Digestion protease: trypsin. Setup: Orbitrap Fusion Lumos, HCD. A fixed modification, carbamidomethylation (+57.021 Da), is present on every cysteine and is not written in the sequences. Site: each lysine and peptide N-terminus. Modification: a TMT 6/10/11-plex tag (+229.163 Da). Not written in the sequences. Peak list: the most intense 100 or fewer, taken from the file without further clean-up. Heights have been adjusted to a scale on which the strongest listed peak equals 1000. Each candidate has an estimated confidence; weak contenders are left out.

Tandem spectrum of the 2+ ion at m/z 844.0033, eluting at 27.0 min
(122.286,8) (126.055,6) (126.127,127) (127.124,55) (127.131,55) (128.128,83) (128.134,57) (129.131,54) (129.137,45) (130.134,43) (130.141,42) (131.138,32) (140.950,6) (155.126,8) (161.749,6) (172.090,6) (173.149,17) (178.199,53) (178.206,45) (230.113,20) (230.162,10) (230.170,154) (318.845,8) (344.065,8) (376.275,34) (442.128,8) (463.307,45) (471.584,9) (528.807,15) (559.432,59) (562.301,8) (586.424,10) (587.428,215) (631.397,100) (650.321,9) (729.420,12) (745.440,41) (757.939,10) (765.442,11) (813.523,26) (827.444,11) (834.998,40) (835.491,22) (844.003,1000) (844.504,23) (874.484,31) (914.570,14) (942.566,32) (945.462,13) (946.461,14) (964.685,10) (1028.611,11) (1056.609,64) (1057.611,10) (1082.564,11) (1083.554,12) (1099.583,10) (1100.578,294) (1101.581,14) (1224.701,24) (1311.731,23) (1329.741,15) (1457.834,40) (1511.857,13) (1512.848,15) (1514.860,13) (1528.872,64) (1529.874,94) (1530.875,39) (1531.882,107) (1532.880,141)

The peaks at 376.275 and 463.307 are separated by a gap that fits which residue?
For a gap of 87.032, the match is serine (S), with residue mass 87.032.

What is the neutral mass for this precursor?
Multiplying (m/z − 1.00728) by 2 gives a neutral mass of 1685.992 Da.

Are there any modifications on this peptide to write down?
The answer is no.

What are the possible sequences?
KPEENPASK
Confidence in the match: 99%

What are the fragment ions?
| m/z | ion |
|---|---|
| 126.127 | tag reporter |
| 127.124 | tag reporter |
| 127.131 | tag reporter |
| 128.128 | tag reporter |
| 128.134 | tag reporter |
| 129.131 | tag reporter |
| 129.137 | tag reporter |
| 130.134 | tag reporter |
| 130.141 | tag reporter |
| 131.138 | tag reporter |
| 230.170 | whole tag |
| 376.275 | y1 |
| 463.307 | y2 |
| 528.807 | b5(2+) |
| 559.432 | a1 |
| 587.428 | b1 |
| 631.397 | y4 |
| 745.440 | y5 |
| 813.523 | b3 |
| 834.998 | precursor-H2O(2+) |
| 844.003 | precursor(2+) |
| 844.504 | precursor(2+) isotope |
| 874.484 | y6 |
| 914.570 | a4 |
| 942.566 | b4 |
| 1028.611 | a5 |
| 1056.609 | b5 |
| 1057.611 | b5 isotope |
| 1082.564 | y8-H2O |
| 1083.554 | y8-NH3 |
| 1100.578 | y8 |
| 1101.581 | y8 isotope |
| 1224.701 | b7 |
| 1311.731 | b8 |

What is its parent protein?
Eukaryotic translation initiation factor 4B (Eif4b, Q8BGD9), residues 578 to 586.

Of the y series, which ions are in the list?
y1, y2, y4, y5, y6 and y8.